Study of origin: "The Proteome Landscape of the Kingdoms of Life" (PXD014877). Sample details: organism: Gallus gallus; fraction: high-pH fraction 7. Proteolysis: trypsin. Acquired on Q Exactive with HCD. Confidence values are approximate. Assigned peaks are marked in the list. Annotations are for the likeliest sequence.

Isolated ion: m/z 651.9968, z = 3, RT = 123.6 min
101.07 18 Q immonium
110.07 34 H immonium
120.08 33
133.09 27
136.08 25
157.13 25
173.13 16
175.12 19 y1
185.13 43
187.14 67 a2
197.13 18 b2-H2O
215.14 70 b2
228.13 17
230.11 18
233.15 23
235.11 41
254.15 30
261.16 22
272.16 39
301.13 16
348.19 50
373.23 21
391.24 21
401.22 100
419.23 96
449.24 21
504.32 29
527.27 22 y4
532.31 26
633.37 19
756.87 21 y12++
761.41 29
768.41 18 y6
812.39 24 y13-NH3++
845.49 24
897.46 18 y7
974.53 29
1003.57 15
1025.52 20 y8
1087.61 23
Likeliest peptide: LTVQMNELQEQLSQHR
P(correct): 0.90
Lower-ranked matches: none in contention
Mods: none
Formula: C81H136N26O28S
Calculated mass: 1952.9738 Da
Error: -2.7 ppm
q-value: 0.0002
Neutral mass: 1952.969 Da